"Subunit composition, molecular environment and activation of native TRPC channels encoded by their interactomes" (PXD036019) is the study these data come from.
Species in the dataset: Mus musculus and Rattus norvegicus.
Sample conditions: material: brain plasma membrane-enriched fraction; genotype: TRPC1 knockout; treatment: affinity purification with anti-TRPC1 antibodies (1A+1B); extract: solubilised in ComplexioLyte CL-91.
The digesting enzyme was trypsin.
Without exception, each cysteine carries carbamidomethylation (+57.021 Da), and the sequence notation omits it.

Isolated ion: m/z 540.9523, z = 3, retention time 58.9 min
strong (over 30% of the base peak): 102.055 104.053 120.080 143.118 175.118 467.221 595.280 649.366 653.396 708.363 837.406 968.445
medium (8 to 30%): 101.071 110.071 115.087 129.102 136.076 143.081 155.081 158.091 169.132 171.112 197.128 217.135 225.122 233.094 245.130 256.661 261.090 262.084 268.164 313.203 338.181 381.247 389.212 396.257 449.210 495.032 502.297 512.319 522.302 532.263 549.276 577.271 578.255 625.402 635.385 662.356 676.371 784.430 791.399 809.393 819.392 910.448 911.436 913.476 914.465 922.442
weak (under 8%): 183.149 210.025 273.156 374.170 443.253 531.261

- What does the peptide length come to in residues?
  It contains 14 residues.

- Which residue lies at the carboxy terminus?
  Arginine, written R.

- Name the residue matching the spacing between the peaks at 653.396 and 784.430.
  A residue mass of 131.040, that of methionine (M), matches the observed gap of 131.034.

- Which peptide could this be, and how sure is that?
  SGKGPILMELQT[+27.9949]YR, 0.90

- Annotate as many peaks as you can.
  m/z 101.071: immonium Q
m/z 102.055: immonium E
m/z 104.053: immonium M
m/z 136.076: immonium Y
m/z 155.081: int. GP
m/z 158.091: y(1)-NH3
m/z 175.118: y(1)
m/z 217.135: int. LM-CO
m/z 233.094: int. ME-CO
m/z 245.130: int. LM
m/z 261.090: int. ME
m/z 268.164: int. GPI
m/z 273.156: b(3)
m/z 338.181: y(2)
m/z 374.170: int. LME
m/z 381.247: int. GPIL
m/z 396.257: int. KGPI
m/z 449.210: y(3)-H2O
m/z 467.221: y(3)
m/z 522.302: b(6)-H2O
m/z 532.263: y(8)-H2O++
m/z 577.271: y(4)-H2O
m/z 578.255: y(4)-NH3
m/z 595.280: y(4)
m/z 625.402: a(7)
m/z 635.385: b(7)-H2O
m/z 653.396: b(7)
m/z 708.363: y(5)
m/z 784.430: b(8)
m/z 819.392: y(6)-H2O
m/z 837.406: y(6)
m/z 913.476: b(9)
m/z 914.465: b(9) 13C
m/z 968.445: y(7)

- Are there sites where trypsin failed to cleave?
  1, namely after K3.